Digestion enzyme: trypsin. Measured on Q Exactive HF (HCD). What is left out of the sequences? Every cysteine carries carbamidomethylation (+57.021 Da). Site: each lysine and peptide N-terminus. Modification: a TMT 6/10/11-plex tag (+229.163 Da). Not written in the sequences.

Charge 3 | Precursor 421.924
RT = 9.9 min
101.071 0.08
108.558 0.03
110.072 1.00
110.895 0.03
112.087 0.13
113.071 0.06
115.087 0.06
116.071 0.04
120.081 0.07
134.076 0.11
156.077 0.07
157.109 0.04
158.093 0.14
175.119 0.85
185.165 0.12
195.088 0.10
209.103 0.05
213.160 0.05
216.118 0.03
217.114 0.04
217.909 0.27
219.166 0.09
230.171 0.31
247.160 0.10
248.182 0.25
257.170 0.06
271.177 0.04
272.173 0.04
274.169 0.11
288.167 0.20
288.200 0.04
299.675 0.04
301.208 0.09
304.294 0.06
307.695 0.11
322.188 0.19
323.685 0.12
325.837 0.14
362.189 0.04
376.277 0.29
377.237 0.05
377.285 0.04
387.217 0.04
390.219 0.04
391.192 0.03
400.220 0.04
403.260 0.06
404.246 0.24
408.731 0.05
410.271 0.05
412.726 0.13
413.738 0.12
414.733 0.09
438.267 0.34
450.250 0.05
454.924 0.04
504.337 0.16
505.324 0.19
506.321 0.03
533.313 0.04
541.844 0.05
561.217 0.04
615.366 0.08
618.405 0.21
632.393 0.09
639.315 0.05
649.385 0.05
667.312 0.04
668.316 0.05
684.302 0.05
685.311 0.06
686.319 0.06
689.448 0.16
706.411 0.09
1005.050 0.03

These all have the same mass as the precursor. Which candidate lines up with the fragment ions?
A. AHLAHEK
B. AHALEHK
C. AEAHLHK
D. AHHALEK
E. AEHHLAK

The answer is D. For the b and y ions, the match counts are 4 for A, 4 for B, 3 for C, 8 for D and 2 for E.

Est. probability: 99%
Fragment ions: 376.277 y1, 505.324 y2, 618.405 y3, 689.448 y4, 301.208 b1, 438.267 b2, 288.167 b3^2+, 323.685 b4^2+, 410.271 a2, 322.188 int. HAL, 110.072 H immonium, 230.171 tag ion